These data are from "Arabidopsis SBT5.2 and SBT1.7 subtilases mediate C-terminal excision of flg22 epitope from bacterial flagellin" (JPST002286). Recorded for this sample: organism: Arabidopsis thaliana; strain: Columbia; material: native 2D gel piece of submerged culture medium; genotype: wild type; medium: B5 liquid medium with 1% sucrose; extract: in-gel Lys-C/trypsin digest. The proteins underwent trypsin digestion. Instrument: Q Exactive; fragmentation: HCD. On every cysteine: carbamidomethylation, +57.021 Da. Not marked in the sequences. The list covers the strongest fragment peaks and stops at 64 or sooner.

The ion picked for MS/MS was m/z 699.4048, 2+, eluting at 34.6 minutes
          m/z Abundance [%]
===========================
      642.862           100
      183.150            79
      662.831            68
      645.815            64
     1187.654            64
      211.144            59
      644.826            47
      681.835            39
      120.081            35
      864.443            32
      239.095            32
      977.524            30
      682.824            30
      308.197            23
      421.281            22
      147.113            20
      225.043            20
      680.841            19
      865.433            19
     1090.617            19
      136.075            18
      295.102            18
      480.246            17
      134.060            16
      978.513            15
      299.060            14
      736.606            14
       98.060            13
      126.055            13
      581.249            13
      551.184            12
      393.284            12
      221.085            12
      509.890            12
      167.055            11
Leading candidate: IPPIIGLVDEGFK (confidence 99%)
Modified residues: none
Molecular formula: C67H108N14O18
Calculated mass: 1396.7966 Da
Error: -1.1 ppm
Share of listed intensity explained: 50%
Backbone bonds with an ion: 7 of 12
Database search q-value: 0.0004
Measured neutral mass: 1396.795 Da
Labelled peaks:
y1: 147.113
y4: 480.246
y8: 864.443
y9: 977.524
y10: 1090.617
y11: 1187.654
y12²⁺: 642.862
b2: 211.144
b3: 308.197
b4: 421.281
a2: 183.150
a4: 393.284
F immonium: 120.081